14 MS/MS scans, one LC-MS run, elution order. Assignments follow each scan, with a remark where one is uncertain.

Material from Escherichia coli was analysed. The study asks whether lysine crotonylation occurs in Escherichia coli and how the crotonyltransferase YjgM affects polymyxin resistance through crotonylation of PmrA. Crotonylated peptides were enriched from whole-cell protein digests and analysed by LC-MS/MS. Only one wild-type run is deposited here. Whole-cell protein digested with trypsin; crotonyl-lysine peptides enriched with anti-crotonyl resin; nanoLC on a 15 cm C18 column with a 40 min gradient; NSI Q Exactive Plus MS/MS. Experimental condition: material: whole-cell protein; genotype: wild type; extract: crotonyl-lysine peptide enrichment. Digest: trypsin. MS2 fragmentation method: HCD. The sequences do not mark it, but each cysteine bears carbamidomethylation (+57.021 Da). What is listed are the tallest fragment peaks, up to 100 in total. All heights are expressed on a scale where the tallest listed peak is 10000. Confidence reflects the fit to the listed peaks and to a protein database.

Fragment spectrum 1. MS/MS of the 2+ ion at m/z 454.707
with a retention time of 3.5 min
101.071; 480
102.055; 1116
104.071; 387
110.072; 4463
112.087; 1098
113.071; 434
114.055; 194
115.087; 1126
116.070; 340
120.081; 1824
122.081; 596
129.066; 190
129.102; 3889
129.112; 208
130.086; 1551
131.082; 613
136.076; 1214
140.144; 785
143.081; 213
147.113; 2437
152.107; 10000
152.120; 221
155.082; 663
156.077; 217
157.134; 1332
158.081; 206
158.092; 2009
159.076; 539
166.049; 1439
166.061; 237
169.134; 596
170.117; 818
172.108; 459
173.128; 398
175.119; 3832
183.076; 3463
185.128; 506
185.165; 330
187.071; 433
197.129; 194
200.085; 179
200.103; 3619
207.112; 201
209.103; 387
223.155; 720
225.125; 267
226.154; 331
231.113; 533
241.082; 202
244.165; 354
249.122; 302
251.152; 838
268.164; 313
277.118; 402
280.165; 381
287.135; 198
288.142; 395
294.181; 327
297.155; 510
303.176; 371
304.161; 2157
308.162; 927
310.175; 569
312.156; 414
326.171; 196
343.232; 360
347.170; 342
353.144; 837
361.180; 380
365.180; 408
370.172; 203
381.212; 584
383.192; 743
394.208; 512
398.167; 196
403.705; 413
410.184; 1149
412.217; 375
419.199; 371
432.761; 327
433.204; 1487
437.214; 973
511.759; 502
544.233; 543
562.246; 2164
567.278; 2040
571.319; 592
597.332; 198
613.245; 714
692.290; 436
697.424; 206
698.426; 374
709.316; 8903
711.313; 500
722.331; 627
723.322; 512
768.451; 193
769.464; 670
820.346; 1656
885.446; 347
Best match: AQFEEER
Estimated confidence: fairly high, 85%
Modifications: none
Matched intensity: 38%
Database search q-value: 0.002
Measured neutral mass: 907.399 Da
Residues the ladder does not order: A1-Q2
Fragment annotation: 101.071 is immonium Q, 102.055 is immonium E, 112.087 is immonium R-NH3, 120.081 is immonium F, 129.112 is immonium R, 158.092 is y1-NH3, 172.108 is a2, 175.119 is y1, 183.076 is b2-NH3, 200.103 is b2, 287.135 is y2-NH3, 304.161 is y2, 347.170 is b3, 410.184 is y6-H2O^2+, 433.204 is y3, 544.233 is y4-H2O, 562.246 is y4, 692.290 is y5-NH3, 709.316 is y5, 820.346 is y6-NH3

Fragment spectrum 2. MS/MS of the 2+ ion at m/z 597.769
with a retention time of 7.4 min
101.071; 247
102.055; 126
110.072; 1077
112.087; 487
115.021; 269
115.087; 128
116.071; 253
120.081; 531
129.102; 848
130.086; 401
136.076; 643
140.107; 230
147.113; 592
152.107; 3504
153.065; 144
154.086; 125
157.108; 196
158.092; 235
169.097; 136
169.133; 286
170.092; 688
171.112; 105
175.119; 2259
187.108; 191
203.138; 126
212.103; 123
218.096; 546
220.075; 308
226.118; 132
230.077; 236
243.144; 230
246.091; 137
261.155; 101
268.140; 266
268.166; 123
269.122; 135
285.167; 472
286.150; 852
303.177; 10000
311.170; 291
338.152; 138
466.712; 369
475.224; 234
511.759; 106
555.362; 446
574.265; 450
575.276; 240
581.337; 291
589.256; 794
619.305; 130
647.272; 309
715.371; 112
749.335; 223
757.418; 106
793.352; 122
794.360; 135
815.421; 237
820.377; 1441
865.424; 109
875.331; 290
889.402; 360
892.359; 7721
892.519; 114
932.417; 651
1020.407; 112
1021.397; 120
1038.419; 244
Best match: no reliable match
Measured neutral mass: 1193.523 Da

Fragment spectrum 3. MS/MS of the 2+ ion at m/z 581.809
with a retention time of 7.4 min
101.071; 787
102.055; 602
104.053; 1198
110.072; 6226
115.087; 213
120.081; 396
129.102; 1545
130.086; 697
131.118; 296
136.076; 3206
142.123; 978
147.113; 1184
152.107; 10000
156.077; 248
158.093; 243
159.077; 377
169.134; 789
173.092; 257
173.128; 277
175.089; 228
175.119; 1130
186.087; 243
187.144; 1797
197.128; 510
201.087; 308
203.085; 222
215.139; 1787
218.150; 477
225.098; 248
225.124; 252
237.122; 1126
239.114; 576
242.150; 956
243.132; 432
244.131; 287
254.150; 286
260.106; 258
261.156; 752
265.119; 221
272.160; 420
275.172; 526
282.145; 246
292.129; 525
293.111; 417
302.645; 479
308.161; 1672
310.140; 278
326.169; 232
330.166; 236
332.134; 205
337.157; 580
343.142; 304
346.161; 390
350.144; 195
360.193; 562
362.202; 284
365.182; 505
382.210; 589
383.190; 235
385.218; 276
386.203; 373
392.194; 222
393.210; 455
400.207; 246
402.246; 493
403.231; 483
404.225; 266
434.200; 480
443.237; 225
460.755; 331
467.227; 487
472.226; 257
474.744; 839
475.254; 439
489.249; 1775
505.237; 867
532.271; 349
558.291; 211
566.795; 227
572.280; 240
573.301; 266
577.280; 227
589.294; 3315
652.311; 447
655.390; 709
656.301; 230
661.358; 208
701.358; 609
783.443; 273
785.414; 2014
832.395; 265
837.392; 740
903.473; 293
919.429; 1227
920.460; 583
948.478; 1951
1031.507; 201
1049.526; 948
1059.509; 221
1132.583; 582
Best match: none found
Measured neutral mass: 1161.603 Da

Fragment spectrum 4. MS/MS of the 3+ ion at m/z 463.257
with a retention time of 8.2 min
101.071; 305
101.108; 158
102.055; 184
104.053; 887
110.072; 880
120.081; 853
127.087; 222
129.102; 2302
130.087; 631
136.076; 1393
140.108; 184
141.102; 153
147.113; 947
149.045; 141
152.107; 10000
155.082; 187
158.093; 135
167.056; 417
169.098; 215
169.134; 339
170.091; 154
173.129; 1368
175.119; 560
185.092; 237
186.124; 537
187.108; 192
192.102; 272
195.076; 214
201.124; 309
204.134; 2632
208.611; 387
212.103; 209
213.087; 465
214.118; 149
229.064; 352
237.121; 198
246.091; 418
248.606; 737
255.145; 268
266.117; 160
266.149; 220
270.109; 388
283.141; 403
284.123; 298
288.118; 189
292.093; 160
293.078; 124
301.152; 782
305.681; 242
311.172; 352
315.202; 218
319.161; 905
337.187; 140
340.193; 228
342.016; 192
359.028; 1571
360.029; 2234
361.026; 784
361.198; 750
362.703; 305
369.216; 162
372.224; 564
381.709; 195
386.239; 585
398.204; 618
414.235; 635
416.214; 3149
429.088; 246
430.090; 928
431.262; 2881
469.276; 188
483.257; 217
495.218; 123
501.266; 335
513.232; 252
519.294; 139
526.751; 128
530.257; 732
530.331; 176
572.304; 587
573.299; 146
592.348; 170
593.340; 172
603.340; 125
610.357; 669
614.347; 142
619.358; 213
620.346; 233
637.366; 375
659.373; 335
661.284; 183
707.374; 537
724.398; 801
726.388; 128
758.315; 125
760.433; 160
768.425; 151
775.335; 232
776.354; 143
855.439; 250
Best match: KLNYTK[Crotonyl]AEGPAK
Estimated confidence: fairly high, 85%
Modifications: crotonylation on K6
Matched intensity: 14%
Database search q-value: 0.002
Measured neutral mass: 1386.749 Da
Residues the ladder does not order: K1-Y4, P10-A11
Fragment annotation: 101.108 is a1, 102.055 is immonium E, 129.102 is y1-H2O, 130.087 is y1-NH3, 136.076 is immonium Y, 147.113 is y1, 201.124 is y2-NH3, 315.202 is y3, 372.224 is y4, 483.257 is y5-H2O, 501.266 is y5, 519.294 is b4, 572.304 is y6, 592.348 is a5, 620.346 is b5, 768.425 is y7

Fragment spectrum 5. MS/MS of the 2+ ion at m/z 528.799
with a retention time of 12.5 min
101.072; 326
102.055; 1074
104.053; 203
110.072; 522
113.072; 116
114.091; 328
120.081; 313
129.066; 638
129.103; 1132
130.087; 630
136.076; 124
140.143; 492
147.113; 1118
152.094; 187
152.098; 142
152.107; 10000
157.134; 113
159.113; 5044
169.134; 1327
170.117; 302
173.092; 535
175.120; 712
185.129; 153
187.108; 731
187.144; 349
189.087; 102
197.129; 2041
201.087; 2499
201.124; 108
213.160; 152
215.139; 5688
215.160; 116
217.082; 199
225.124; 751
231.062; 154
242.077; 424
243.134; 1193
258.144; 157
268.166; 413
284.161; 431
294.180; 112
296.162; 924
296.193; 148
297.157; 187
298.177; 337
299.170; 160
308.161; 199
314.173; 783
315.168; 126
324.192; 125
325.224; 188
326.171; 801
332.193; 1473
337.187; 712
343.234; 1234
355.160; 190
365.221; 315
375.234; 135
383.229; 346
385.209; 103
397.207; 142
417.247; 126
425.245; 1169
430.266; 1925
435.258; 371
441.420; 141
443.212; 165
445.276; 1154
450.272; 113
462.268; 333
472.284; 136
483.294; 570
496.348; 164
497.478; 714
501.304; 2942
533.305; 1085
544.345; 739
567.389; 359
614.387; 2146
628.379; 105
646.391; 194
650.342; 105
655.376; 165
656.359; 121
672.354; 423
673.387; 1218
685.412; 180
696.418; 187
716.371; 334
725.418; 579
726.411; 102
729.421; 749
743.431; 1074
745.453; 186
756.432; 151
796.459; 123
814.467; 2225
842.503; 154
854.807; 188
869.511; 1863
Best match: EIAEIASK[Crotonyl]K
Estimated confidence: high, 99%
Modifications: crotonylation on K8
Matched intensity: 36%
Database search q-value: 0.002
Measured neutral mass: 1055.583 Da
Residues the ladder does not order: E1-I2
Fragment annotation: 102.055 is a1, 129.103 is y1-H2O, 130.087 is y1-NH3, 147.113 is y1, 215.139 is a2, 225.124 is b2-H2O, 243.134 is b2, 296.162 is b3-H2O, 314.173 is b3, 325.224 is y2-H2O, 343.234 is y2, 385.209 is internal AEIA, 430.266 is y3, 443.212 is b4, 483.294 is y4-H2O, 501.304 is y4, 614.387 is y5, 725.418 is y6-H2O, 743.431 is y6, 796.459 is y7-H2O, 814.467 is y7

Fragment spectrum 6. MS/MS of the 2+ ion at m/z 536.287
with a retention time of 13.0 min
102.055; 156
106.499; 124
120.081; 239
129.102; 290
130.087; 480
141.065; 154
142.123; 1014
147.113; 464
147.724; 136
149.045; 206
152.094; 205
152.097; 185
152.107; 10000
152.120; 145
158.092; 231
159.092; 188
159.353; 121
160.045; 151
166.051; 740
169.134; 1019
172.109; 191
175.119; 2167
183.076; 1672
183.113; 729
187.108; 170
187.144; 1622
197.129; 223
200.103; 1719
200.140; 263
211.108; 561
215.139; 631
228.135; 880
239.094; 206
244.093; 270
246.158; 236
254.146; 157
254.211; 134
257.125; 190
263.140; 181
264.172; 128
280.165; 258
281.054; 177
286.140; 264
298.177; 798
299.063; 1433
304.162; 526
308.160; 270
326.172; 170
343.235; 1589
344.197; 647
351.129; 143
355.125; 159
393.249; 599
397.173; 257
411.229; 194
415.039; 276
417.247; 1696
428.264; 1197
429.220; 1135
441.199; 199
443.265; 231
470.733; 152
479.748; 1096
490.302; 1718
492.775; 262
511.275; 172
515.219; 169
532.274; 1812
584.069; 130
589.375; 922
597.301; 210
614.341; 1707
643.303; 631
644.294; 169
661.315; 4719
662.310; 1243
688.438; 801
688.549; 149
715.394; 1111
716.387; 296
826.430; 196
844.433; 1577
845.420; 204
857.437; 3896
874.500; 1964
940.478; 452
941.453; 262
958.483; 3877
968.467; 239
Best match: ITK[Crotonyl]EDIER
Estimated confidence: high, 99%
Modifications: crotonylation on K3
Matched intensity: 37%
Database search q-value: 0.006
Measured neutral mass: 1070.559 Da
Residues the ladder does not order: none
Fragment annotation: 102.055 is immonium E, 158.092 is y1-NH3, 175.119 is y1, 187.144 is a2, 197.129 is b2-H2O, 215.139 is b2, 304.162 is y2, 393.249 is b3-H2O, 417.247 is y3, 429.220 is y6^2+, 441.199 is internal K[Crotonyl]ED, 479.748 is y7^2+, 532.274 is y4, 643.303 is y5-H2O, 644.294 is y5-NH3, 661.315 is y5, 857.437 is y6, 940.478 is y7-H2O, 941.453 is y7-NH3, 958.483 is y7

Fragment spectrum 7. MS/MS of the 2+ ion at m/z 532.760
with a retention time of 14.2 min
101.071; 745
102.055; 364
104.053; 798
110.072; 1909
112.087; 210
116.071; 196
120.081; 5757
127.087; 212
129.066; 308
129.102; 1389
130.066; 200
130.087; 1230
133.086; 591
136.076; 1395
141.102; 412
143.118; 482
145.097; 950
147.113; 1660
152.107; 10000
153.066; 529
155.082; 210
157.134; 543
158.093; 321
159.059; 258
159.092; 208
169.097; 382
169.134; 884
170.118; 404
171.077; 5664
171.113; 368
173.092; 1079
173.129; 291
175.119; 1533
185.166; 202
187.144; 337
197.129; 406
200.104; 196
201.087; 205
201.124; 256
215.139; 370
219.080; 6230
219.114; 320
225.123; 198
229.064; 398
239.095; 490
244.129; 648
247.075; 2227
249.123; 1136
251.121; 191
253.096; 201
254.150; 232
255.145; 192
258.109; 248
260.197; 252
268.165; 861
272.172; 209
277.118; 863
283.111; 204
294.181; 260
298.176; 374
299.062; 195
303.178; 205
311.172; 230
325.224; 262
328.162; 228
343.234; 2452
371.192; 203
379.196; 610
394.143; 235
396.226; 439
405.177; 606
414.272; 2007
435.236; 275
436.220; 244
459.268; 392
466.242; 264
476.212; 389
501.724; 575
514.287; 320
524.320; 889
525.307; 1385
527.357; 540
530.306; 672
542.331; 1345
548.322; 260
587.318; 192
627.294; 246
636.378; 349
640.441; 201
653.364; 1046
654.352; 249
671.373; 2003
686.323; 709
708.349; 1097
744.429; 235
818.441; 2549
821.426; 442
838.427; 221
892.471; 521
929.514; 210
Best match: DMFEQAK[Crotonyl]K
Estimated confidence: fairly high, 95%
Modifications: crotonylation on K7
Matched intensity: 44%
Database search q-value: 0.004
Measured neutral mass: 1063.505 Da
Residues the ladder does not order: D1-M2
Fragment annotation: 101.071 is immonium Q, 102.055 is immonium E, 104.053 is immonium M, 120.081 is immonium F, 129.102 is y1-H2O, 130.087 is y1-NH3, 147.113 is y1, 219.080 is a2, 229.064 is b2-H2O, 247.075 is b2, 325.224 is y2-H2O, 343.234 is y2, 394.143 is b3, 396.226 is internal QAK[Crotonyl], 405.177 is internal FEQ, 414.272 is y3, 466.242 is y7-H2O^2+, 476.212 is internal FEQA, 524.320 is y4-H2O, 525.307 is y4-NH3, 542.331 is y4, 653.364 is y5-H2O, 654.352 is y5-NH3, 671.373 is y5, 818.441 is y6

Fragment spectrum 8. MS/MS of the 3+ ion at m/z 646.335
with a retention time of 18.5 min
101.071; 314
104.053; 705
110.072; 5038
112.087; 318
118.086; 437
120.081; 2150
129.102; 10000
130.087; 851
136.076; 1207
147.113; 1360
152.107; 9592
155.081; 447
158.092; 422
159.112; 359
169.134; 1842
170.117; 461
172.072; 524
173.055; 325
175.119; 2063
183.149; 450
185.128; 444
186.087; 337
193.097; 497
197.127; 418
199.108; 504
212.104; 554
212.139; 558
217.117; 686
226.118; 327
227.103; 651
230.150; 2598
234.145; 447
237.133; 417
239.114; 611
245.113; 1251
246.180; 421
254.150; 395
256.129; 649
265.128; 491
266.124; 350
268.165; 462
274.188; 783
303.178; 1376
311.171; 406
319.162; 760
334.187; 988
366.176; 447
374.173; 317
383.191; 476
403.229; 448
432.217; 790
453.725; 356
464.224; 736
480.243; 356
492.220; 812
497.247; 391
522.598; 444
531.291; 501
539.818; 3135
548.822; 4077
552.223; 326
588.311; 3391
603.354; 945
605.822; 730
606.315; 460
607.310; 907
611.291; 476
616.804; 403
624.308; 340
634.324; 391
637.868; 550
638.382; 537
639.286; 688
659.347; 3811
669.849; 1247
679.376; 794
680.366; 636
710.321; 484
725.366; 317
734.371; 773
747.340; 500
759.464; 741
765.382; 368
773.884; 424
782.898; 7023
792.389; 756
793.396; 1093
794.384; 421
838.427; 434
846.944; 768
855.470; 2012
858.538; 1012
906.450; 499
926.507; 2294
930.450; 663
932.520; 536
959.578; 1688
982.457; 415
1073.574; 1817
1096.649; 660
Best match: unidentified
Measured neutral mass: 1935.983 Da

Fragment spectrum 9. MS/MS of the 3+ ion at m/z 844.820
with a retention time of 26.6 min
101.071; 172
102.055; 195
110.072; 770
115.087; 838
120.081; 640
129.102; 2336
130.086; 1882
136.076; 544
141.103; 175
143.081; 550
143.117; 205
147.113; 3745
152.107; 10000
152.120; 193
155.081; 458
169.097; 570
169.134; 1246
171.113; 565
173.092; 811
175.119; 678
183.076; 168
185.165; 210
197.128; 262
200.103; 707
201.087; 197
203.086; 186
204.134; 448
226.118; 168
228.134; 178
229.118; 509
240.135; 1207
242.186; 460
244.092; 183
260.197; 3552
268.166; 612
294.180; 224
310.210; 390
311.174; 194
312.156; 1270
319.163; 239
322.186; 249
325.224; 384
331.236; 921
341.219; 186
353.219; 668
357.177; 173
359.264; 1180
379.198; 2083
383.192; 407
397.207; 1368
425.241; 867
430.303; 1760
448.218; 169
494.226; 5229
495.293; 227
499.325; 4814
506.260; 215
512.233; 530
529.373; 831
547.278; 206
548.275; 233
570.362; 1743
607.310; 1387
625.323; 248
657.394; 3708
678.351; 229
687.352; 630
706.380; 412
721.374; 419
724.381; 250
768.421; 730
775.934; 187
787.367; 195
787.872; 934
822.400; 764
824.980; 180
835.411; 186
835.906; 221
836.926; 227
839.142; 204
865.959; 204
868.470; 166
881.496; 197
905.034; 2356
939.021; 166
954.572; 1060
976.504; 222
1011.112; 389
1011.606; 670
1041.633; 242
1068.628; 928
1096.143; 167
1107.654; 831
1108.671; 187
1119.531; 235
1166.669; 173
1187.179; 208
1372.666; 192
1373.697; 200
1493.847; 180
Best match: no confident match
Measured neutral mass: 2531.438 Da

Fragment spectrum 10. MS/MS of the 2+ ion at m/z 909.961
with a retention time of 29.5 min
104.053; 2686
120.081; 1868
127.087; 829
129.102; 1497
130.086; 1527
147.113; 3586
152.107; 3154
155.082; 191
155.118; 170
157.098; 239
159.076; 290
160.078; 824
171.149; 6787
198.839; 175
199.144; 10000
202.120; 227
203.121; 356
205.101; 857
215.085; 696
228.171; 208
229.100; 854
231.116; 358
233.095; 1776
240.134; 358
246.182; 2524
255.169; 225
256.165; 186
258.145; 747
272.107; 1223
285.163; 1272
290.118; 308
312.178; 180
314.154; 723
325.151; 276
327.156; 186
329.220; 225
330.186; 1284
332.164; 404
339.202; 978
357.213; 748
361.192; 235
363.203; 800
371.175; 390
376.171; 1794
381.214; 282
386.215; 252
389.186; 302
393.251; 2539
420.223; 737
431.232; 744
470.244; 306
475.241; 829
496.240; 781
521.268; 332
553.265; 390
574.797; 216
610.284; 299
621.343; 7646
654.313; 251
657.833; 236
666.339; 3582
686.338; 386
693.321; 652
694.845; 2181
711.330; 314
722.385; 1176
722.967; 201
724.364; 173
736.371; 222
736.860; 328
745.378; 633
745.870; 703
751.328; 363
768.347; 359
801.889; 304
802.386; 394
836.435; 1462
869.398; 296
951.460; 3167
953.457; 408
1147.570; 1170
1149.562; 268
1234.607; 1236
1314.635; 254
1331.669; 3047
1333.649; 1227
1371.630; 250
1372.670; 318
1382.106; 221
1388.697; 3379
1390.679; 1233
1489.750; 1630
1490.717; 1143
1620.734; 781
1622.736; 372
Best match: VVMTGPSK[Crotonyl]DNTPMFVK
Estimated confidence: high, 99%
Modifications: crotonylation on K8
Matched intensity: 79%
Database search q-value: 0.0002
Measured neutral mass: 1817.907 Da
Residues the ladder does not order: P12-M13
Fragment annotation: 104.053 is immonium M, 120.081 is immonium F, 127.087 is internal GP-CO, 129.102 is y1-H2O, 130.086 is y1-NH3, 147.113 is y1, 155.082 is internal GP, 159.076 is internal TG, 171.149 is a2, 199.144 is b2, 203.121 is internal VM-CO, 205.101 is internal MT-CO, 215.085 is internal MT-H2O, 228.171 is y2-H2O, 229.100 is internal PM, 231.116 is internal VM, 233.095 is internal MT, 246.182 is y2, 272.107 is internal MTG-H2O, 290.118 is internal MTG, 312.178 is b3-H2O, 314.154 is internal VMT-H2O, 330.186 is b3, 332.164 is internal VMT, 363.203 is internal PSK[Crotonyl]-H2O, 376.171 is internal PMF, 381.214 is internal PSK[Crotonyl], 389.186 is internal VMTG, 393.251 is y3, 431.232 is b4, 470.244 is b5-H2O, 475.241 is internal PMFV, 496.240 is internal PSK[Crotonyl]D, 610.284 is internal PSK[Crotonyl]DN, 621.343 is y5, 666.339 is y11^2+, 686.338 is y12-NH3^2+, 694.845 is y12^2+, 711.330 is internal PSK[Crotonyl]DNT, 722.385 is y6, 736.371 is y13-H2O^2+, 736.860 is y13-NH3^2+, 745.378 is y13^2+, 801.889 is y14-H2O^2+, 802.386 is y14-NH3^2+, 836.435 is y7, 951.460 is y8, 1147.570 is y9, 1234.607 is y10, 1314.635 is y11-NH3, 1331.669 is y11, 1388.697 is y12, 1489.750 is y13

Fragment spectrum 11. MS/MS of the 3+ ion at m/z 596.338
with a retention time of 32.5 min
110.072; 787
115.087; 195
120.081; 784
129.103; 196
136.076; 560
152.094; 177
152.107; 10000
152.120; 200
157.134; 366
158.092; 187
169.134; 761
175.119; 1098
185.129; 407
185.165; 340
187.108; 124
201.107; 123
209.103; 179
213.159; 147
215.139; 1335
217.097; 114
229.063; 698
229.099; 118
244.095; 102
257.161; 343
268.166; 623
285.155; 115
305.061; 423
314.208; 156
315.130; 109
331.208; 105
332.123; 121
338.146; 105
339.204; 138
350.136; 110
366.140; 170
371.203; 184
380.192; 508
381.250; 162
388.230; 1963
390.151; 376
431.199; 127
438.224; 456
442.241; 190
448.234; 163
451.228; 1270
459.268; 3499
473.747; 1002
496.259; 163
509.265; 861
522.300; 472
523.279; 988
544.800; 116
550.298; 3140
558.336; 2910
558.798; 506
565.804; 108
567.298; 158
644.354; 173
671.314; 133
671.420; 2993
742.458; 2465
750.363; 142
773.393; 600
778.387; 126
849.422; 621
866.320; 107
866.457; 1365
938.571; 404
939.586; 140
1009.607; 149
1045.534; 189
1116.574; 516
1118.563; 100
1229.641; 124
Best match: LEHAVPMAK[Crotonyl]ALVAGGVR
Estimated confidence: high, 99%
Modifications: crotonylation on K9
Matched intensity: 59%
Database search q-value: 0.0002
Measured neutral mass: 1785.992 Da
Residues the ladder does not order: L1-H3, P6-M7, G15-V16
Fragment annotation: 110.072 is immonium H, 157.134 is internal AL-CO, 158.092 is y1-NH3, 175.119 is y1, 185.129 is internal AL, 185.165 is internal LV-CO, 201.107 is internal PM-CO, 209.103 is internal HA, 213.159 is internal LV, 215.139 is a2, 229.099 is internal PM, 257.161 is y2-NH3, 268.166 is internal AK[Crotonyl], 285.155 is internal VAGG, 331.208 is y3, 338.146 is internal EHA, 339.204 is internal AK[Crotonyl]A, 371.203 is y4-NH3, 380.192 is b3, 381.250 is internal K[Crotonyl]AL, 388.230 is y4, 442.241 is y5-NH3, 451.228 is b4, 459.268 is y5, 496.259 is internal PMAK[Crotonyl], 522.300 is a5, 523.279 is b9^2+, 550.298 is b5, 558.336 is y6, 558.798 is b10^2+, 567.298 is internal PMAK[Crotonyl]A, 671.420 is y7, 742.458 is y8, 778.387 is b7, 849.422 is b8, 938.571 is y9, 1009.607 is y10, 1045.534 is b9, 1116.574 is b10

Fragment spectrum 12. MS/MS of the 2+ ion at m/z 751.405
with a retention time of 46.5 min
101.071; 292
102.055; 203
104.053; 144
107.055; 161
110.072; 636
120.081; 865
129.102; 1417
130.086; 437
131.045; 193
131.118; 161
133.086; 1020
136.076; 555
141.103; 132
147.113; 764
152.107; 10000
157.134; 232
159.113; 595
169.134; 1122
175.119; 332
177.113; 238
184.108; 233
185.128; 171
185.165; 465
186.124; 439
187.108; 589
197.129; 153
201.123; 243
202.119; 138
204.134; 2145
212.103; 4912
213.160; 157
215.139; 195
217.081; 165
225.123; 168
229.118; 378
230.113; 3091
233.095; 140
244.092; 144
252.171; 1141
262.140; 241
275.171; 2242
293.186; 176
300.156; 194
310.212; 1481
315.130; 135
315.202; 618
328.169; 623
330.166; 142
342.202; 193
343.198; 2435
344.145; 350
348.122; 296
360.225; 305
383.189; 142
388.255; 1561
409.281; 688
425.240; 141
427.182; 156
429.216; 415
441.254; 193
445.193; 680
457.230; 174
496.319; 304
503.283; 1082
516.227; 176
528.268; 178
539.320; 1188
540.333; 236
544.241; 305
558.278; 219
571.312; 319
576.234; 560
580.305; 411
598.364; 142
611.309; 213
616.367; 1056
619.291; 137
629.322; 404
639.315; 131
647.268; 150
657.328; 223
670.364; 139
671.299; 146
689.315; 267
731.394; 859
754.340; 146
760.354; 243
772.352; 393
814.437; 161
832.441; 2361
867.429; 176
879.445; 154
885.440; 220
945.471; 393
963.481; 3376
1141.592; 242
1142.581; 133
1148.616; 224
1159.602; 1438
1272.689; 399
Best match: none found
Measured neutral mass: 1500.795 Da

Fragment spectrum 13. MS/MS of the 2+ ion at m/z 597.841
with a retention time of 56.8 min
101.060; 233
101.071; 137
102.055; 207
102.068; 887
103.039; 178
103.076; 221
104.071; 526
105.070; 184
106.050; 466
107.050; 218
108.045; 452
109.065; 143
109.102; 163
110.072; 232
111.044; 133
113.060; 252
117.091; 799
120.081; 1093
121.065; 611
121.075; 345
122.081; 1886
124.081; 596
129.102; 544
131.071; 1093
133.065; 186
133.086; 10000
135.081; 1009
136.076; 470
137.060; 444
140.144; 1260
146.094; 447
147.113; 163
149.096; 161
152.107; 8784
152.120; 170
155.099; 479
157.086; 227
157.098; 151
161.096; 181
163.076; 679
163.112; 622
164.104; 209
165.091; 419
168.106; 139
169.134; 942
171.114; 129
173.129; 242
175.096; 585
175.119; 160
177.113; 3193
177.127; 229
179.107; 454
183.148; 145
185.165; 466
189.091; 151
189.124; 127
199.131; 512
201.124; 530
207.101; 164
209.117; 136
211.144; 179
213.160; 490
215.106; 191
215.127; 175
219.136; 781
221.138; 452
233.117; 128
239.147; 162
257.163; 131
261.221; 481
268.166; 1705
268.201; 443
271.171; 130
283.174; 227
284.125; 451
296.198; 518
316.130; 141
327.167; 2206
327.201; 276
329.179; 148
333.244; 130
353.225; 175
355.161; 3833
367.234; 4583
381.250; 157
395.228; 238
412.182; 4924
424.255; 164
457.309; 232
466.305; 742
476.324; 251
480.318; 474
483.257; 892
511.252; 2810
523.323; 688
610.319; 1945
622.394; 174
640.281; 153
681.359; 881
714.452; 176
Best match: not identified
Measured neutral mass: 1193.667 Da

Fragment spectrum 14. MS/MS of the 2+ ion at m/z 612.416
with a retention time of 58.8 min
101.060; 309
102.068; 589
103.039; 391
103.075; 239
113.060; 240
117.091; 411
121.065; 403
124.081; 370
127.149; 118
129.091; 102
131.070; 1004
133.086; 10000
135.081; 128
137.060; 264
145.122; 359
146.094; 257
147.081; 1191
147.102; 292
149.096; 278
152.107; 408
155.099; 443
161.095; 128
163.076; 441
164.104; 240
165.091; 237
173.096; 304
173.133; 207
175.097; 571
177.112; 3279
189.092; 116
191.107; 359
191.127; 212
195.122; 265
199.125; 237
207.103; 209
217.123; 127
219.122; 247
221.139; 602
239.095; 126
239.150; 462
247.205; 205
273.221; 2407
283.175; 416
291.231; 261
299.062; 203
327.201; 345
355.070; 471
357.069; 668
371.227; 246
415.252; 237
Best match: unidentified
Measured neutral mass: 1222.817 Da